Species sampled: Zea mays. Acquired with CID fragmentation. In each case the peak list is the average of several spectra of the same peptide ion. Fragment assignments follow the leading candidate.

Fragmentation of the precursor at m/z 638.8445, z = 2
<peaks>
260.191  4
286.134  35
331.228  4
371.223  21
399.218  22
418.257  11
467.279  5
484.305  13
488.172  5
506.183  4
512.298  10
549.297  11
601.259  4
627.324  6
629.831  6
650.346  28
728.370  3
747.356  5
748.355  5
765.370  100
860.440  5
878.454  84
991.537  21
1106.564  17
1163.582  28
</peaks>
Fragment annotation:
260.191  y2
286.134  b3
331.228  y3
371.223  a4
399.218  b4
418.257  y4
484.305  a5
512.298  b5
549.297  y5
627.324  b6
629.831  parent-H2O++
650.346  y6
728.370  b7
747.356  y7-H2O
748.355  y7-NH3
765.370  y7
860.440  y8-H2O
878.454  y8
991.537  y9
1106.564  y10
1163.582  y11
What it could be:
#1 LGDLLDTMSALK - almost certain
Modified residues: none
Molecular formula: C55H97N13O19S
Share of listed intensity explained: 96%
Cleavages seen: 10 of 11
Residues the ladder does not order: L11-K12